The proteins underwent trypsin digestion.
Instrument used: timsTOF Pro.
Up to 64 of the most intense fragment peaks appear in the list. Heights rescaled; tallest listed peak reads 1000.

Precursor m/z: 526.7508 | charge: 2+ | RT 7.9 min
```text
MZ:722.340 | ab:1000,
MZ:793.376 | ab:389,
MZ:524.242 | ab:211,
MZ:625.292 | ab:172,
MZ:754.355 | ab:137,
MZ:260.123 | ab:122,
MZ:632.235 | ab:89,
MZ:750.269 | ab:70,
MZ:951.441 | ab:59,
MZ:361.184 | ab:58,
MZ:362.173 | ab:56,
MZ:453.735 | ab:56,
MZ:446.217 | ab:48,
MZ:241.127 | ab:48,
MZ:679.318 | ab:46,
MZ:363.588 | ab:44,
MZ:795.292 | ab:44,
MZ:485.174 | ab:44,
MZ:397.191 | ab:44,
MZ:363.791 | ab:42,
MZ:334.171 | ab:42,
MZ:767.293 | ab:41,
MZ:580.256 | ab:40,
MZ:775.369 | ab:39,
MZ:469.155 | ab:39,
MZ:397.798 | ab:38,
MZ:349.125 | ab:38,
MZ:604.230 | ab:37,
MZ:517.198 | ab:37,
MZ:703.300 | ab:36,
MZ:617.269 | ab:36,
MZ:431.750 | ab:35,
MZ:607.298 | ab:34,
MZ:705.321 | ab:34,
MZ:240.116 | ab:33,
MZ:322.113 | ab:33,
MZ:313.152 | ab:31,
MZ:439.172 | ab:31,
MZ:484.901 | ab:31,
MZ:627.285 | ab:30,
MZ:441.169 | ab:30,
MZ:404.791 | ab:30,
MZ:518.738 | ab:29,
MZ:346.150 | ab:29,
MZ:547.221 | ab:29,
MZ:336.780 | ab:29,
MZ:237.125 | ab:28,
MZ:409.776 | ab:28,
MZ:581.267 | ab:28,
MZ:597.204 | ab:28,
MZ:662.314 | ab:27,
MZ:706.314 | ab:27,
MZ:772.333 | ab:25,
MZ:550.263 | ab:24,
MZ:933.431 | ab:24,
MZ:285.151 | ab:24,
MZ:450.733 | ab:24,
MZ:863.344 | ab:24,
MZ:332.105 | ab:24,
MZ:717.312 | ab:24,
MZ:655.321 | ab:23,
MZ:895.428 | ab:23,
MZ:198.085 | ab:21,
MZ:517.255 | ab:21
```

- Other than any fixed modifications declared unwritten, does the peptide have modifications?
  No, nothing to report.

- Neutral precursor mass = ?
  By the relation M = (m/z − 1.00728) × 2, M is 1051.487 Da.

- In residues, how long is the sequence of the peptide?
  Its length is 10 residues.

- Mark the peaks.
  722.34 [y6], 793.38 [y7], 524.24 [y4], 625.29 [y5], 260.12 [b3], 951.44 [y9], 361.18 [y3], 397.19 [y7 2+], 775.37 [y7-H2O], 705.32 [y6-NH3], 313.15 [y5 2+], 933.43 [y9-H2O]

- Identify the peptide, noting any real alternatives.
  1) TGTAPTYEGR (99%)